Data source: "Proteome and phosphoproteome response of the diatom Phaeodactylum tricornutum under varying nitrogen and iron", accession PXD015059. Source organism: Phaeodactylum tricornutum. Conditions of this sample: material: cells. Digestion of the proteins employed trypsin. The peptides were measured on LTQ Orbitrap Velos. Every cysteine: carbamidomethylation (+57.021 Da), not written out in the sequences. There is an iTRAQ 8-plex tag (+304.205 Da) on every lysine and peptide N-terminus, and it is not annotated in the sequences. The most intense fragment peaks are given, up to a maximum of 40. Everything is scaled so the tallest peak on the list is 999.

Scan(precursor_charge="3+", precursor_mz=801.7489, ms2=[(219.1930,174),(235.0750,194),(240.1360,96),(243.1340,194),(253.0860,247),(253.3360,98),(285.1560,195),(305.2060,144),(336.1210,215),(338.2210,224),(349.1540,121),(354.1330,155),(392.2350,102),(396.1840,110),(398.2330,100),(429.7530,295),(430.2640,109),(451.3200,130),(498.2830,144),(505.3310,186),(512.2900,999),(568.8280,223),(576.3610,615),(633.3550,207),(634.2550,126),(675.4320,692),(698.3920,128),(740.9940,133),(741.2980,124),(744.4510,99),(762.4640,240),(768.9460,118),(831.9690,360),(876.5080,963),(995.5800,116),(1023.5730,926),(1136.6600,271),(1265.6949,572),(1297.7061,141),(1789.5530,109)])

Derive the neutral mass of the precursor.
The expression (m/z − 1.00728) × 3 evaluates to 2402.225 Da.

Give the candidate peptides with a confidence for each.
SIAVSNFLELGNLAGASTTM[+15.9949]S - 0.99

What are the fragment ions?
876.5080 (b6) | 1023.5730 (b7) | 675.4320 (b4) | 576.3610 (b3) | 1265.6949 (b9) | 1136.6600 (b8) | 253.0860 (y2) | 762.4640 (b5) | 336.1210 (y3-18) | 285.1560 (internal-LGN) | 243.1340 (internal-LE) | 235.0750 (y2-18) | 505.3310 (b2) | 354.1330 (y3) | 741.2980 (y8) | 995.5800 (a7) | 744.4510 (b5-18)

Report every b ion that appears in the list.
b2, b3, b4, b5, b6, b7, b8 and b9.

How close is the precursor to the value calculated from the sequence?
We calculate m/z 801.7508, so the error is -2.4 ppm.